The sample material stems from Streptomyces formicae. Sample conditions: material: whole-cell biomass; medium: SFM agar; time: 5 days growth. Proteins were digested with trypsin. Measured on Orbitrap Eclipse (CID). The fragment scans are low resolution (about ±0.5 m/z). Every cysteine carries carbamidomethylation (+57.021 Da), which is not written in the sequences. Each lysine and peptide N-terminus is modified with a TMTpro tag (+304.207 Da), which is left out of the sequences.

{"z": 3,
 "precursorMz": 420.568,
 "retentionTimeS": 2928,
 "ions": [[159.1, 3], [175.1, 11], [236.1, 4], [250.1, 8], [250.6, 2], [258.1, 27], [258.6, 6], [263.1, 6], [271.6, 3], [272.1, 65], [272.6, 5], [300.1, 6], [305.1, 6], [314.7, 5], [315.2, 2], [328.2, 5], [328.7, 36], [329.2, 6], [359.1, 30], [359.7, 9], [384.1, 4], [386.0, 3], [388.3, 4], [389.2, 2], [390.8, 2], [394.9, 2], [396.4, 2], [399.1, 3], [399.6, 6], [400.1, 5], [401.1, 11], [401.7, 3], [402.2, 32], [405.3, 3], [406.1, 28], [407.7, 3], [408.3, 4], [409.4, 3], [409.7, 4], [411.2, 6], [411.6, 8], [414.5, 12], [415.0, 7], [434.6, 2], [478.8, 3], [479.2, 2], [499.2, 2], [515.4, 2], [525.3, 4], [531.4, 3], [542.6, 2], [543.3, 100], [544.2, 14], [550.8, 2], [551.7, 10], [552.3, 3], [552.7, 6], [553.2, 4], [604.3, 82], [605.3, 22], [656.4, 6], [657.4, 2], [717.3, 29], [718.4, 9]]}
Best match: THLWNER
How sure: medium
Fragment ions: immonium W 159.1; y1 175.1; b2²⁺ 272.1; b3²⁺ 328.7; y5²⁺ 359.1; y3-H2O 400.1; y3-NH3 401.1; b1 406.1; p-H2O³⁺ 414.5; b5²⁺ 478.8; b2-H2O 525.3; b2 or b6²⁺ 543.3; y4 604.3; y4 M+1 605.3; b3 656.4; b3 M+1 657.4; y5 717.3; y5 M+1 718.4